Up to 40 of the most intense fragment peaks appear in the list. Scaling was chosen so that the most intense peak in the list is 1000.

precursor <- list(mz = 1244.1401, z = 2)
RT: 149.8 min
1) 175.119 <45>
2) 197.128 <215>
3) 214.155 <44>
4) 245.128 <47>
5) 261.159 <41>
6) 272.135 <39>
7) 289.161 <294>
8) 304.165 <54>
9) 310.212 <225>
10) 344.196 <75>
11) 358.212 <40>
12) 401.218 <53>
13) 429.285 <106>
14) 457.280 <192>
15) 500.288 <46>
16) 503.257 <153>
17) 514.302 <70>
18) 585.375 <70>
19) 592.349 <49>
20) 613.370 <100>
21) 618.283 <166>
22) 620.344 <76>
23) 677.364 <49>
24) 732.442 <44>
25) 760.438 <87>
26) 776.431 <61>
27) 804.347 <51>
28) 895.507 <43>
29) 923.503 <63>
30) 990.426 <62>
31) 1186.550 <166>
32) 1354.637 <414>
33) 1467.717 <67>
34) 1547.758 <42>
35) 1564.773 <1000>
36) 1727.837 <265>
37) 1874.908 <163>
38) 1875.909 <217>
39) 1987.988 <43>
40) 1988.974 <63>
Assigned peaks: {"y1 +R": 175.119, "y2 +N": 289.161, "y4 +VD": 503.257, "y5 +D": 618.283, "y7 +AD": 804.347, "y8 +W": 990.426, "y10 +PV": 1186.550, "y12 +PA": 1354.637, "y13 +L": 1467.717, "y14 +P": 1564.773, "y15 +Y": 1727.837, "y16 +F": 1874.908, "y17 +L": 1987.988, "b3 +GVF": 304.165, "b4 +P": 401.218, "b5 +V": 500.288, "b6 +L": 613.370, "b7 +F": 760.438, "b8 +Y": 923.503, "y2-NH3": 272.135, "y14-NH3": 1547.758, "a6": 585.375, "a7": 732.442, "a8": 895.507, "PV internal": 197.128, "FP internal": 245.128, "LF internal": 261.159, "PVL internal": 310.212, "VFP internal": 344.196, "FPVL internal": 457.280, "PVLFY internal": 620.344, "y16 M+1": 1875.909}
Candidates, best first:
- GVFPVLFYPLPAPVWADDVDNR (0.99)
Theoretical neutral mass: 2486.2634 Da
Mass error: +0.9 ppm
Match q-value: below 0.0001
Order not shown by the fragments: G1-F3, P11-A12, P13-V14, A16-D17, V19-D20

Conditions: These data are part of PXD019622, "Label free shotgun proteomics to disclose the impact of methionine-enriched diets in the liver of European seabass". The biological source of the sample is Dicentrarchus labrax. Sample details: material: liver; time: 85 days of feeding. Proteolytic enzyme: trypsin. Acquired on Q Exactive.